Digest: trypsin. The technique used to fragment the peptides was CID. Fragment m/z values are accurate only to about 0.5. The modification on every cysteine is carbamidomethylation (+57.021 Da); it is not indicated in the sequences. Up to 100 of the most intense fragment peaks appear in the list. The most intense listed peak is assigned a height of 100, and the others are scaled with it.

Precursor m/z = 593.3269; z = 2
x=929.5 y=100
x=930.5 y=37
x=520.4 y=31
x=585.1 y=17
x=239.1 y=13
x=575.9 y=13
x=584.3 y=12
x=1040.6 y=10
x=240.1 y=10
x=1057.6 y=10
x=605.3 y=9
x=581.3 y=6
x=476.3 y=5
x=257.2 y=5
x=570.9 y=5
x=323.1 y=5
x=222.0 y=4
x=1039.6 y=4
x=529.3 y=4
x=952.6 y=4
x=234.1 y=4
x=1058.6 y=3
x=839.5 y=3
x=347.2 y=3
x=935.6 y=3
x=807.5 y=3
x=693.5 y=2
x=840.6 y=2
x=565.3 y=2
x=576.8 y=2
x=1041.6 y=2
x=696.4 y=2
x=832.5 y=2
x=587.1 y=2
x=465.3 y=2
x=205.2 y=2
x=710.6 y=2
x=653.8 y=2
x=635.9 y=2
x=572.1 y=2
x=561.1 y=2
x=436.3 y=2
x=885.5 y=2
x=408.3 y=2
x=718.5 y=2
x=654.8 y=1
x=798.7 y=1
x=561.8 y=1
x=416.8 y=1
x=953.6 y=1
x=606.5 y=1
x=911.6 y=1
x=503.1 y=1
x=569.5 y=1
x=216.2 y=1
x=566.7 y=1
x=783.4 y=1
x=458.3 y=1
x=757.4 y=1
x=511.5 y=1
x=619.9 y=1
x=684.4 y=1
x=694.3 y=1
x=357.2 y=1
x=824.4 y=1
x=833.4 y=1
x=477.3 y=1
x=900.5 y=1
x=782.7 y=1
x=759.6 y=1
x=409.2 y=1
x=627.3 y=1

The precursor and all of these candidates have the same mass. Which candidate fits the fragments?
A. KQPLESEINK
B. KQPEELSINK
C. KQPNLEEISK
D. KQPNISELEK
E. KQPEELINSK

Best fit: C

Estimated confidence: confident, 99%
Matched peaks:
ion	m/z
y8	929.5
y8 13C	930.5
b9(2+) or y9-H2O(2+)	520.4
prec-NH3(2+)	585.1
b2-H2O	239.1
prec-H2O(2+)	584.3
y9-NH3	1040.6
y9	1057.6
y5	605.3
b5	581.3
y4	476.3
b2	257.2
y9(2+)	529.3
b8	952.6
y2	234.1
y9 13C	1058.6
b7	839.5
y3	347.2
b8-NH3	935.6
b6-NH3	693.5
y9-NH3 13C	1041.6
y7	832.5
b8 13C	953.6
y5 13C	606.5
b6-NH3 13C	694.3
y7 13C	833.4
y4 13C	477.3